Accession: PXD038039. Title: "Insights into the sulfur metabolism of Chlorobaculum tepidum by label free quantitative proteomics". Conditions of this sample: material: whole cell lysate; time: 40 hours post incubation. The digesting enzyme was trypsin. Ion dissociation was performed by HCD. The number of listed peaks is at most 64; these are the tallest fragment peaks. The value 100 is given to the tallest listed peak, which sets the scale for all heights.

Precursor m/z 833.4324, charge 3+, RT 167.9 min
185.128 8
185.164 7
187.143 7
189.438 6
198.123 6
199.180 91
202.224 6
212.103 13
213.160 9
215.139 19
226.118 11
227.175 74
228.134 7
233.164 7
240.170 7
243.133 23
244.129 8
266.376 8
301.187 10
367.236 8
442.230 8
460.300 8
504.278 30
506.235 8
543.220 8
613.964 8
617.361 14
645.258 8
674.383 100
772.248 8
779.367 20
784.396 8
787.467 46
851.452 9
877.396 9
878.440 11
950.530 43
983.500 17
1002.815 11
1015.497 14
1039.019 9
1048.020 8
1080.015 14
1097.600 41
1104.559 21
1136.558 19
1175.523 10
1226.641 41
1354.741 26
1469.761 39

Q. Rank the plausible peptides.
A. LLIEEGM(ox)NIDKEFYLGITLDR
Confidence in the match: near certain, 99%
Other candidates: none in contention

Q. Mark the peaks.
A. 504.278 is y4; 617.361 is y5; 674.383 is y6; 787.467 is y7; 950.530 is y8; 1097.600 is y9; 1226.641 is y10; 1354.741 is y11; 1469.761 is y12; 1015.497 is y17 2+; 1080.015 is y18 2+; 1136.558 is y19 2+; 227.175 is b2; 244.129 is y4-NH3 2+; 983.500 is y17-CH4SO 2+; 1048.020 is y18-CH4SO 2+; 1104.559 is y19-CH4SO 2+; 784.396 is b7-H2O; 199.180 is a2; 187.143 is internal-IT-CO; 215.139 is internal-IT; 228.134 is internal-NI; 243.133 is internal-IE

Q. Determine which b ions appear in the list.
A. b2.

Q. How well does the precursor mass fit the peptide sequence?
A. The computed m/z is 833.4331; the error is therefore -0.8 ppm.

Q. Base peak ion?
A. m/z 674.383 is labelled y6, which refers to the last 6 residues (GITLDR), charge 1+.